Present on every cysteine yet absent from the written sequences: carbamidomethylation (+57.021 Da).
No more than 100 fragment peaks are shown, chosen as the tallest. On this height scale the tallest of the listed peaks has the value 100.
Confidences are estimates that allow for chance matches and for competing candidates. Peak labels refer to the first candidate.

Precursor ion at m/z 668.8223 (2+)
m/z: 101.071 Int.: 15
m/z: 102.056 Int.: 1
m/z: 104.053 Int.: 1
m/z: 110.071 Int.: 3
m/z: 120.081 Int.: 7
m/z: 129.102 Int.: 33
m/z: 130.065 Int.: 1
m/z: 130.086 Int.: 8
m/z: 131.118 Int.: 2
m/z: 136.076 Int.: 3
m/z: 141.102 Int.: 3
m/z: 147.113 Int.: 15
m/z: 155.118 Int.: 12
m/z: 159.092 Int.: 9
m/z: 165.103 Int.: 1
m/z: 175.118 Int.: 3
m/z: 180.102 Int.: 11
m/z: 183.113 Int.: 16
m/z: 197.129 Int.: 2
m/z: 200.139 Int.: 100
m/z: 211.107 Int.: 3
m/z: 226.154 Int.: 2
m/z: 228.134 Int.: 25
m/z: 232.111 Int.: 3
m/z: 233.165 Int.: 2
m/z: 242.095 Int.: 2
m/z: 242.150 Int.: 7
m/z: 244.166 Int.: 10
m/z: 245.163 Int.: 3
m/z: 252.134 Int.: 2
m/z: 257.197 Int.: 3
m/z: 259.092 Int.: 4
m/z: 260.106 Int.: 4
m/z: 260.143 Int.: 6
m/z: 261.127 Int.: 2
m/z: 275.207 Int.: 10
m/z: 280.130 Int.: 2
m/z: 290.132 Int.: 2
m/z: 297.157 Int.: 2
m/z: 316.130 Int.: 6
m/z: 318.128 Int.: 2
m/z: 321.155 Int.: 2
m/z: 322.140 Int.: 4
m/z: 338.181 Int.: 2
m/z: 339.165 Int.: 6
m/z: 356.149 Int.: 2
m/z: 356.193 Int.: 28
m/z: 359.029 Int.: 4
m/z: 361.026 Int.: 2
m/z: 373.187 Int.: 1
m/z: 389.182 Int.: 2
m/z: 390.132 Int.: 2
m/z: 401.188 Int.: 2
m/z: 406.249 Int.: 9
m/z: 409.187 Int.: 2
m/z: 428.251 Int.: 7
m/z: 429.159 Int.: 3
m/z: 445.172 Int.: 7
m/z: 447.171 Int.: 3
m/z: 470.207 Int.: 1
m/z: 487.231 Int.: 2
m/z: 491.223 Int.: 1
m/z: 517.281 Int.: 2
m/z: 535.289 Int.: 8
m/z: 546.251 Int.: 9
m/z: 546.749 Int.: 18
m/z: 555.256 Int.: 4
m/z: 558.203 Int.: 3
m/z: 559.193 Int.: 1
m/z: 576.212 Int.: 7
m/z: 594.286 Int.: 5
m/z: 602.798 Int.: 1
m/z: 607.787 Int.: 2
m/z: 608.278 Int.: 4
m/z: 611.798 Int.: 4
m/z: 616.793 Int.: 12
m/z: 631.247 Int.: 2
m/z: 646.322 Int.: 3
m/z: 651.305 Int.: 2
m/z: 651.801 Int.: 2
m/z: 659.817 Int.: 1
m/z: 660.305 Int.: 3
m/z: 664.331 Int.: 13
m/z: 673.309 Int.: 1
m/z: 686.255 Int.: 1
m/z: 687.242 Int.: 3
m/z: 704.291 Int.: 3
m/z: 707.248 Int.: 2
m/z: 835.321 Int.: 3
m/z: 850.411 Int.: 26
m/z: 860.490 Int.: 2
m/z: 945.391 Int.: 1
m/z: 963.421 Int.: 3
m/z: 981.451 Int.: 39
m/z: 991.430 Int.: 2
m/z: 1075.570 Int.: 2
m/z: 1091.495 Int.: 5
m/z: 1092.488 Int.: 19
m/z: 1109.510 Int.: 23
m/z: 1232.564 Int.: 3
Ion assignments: 101.071: imm. Q, 102.056: imm. E, 104.053: imm. M, 129.102: y1-H2O+, 130.086: y1-NH3+, 147.113: y1+, 159.092: imm. W, 200.139: a2+, 211.107: b2-NH3+, 228.134: b2+, 232.111: int. QM-CO, 242.150: int. LQ, 257.197: y2-H2O+, 259.092: int. EE, 260.106: int. QM, 260.143: int. MK, 275.207: y2+, 290.132: int. MW-CO, 316.130: int. WE, 318.128: int. MW, 338.181: b3-H2O+, 339.165: b3-NH3+, 356.193: b3+, 373.187: int. LQM, 389.182: int. EMK, 390.132: int. EEM, 406.249: y3+, 429.159: int. MWE-H2O, 445.172: int. WEE, 447.171: int. MWE, 470.207: b4-NH3+, 487.231: b4+, 491.223: y7++, 517.281: y4-H2O+, 535.289: y4+, 546.251: y8-H2O++, 546.749: y8-NH3++, 555.256: y8++, 576.212: int. MWEE, 602.798: y9-H2O++, 611.798: y9++, 646.322: y5-H2O+, 659.817: precursor-H2O++, 660.305: precursor-NH3++, 664.331: y5+, 673.309: b5+, 850.411: y6+, 981.451: y7+, 1091.495: y8-H2O+, 1092.488: y8-NH3+, 1109.510: y8+
Top hit: NLQMWEEMKK (high)
Modified residues: none
Formula: C58H93N15O17S2
Calculated monoisotopic mass: 1335.6315 Da
Error: -1.1 ppm
Matched intensity: 75%
Protein: Bifunctional glutamate/proline--tRNA ligase (Eprs1, Q8CGC7)
Organism: Mus musculus
Neutral mass: 1335.630 Da

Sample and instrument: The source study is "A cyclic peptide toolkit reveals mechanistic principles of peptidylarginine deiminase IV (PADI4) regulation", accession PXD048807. The biological source of the sample is Mus musculus. Recorded for this sample: strain: E14 mouse embryonic stem cells; material: cell lysate; genotype: stable expression of human PADI4; extract: cyclic peptide pull-down. Cleavage enzyme: trypsin. Fragmentation by HCD; spectra measured on Q Exactive.